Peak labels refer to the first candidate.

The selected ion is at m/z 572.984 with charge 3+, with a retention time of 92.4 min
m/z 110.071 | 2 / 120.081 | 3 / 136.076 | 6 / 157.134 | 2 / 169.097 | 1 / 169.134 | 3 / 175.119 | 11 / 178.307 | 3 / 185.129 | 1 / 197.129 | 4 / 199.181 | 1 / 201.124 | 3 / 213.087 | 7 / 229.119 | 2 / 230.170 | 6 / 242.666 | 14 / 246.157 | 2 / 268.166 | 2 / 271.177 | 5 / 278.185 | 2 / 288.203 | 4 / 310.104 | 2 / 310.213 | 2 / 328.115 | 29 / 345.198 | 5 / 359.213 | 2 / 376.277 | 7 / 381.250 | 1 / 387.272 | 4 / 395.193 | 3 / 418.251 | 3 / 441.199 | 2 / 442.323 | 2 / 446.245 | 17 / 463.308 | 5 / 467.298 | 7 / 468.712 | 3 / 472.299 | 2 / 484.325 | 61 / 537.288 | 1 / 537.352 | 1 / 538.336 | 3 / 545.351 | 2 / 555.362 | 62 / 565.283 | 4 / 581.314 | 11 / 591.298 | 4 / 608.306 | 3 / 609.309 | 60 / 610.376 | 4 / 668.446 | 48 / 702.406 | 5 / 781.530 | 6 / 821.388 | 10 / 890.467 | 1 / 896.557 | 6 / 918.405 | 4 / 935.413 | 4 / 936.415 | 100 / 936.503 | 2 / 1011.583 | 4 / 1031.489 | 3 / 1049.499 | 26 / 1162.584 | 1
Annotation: y1 175.119; y2 288.203; y3 387.272; y4 484.325; y4^2 242.666; y5 555.362; y5^2 278.185; y6 668.446; y7 781.530; y8 896.557; y9 1011.583; b1 345.198; b2 446.245; b3 609.309; b5 821.388; b6 936.415; b7 1049.499; b8 1162.584; y2-NH3 271.177; y4-NH3 467.298; y5-NH3 538.336; b3-H2O 591.298; b6-H2O 918.405; b7-H2O 1031.489; a2 418.251; a3 581.314; int(LA-CO) 157.134; int(AP) 169.097; int(PV-CO) 169.134; int(LA) 185.129; int(PV) 197.129; int(DL-CO) 201.124; int(PD) 213.087; int(DL) 229.119; int(APV) 268.166; int(PVL) 310.213; int(PDD) 328.115; int(LAPV) 381.250; int(PDDL) 441.199; immonium Y 136.076; cleaved tag 230.170
Potential peptides:
* [+229.1629]-DTYPDDLLAPVLR (very strong)
Modifications: a TMT 6/10/11-plex tag on the N-terminus
Chemical formula: C75[13C]4H126N17[15N]O24
Matched intensity: 90%
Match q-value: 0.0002
Source protein: 3-ketoacyl-CoA thiolase 2, peroxisomal (PED1, Q56WD9)
Location: 72-84
Order taken from the database: none

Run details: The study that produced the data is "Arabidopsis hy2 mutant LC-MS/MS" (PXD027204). The sample was obtained from Arabidopsis thaliana. Sample conditions: strain: Col-4; material: seedlings; genotype: wild type; medium: half-strength Murashige and Skoog, 1% sucrose, agar; fraction: 5. Proteins were subjected to digestion with trypsin. The fragmentation method was HCD, and the measurements were made on Orbitrap Fusion Lumos.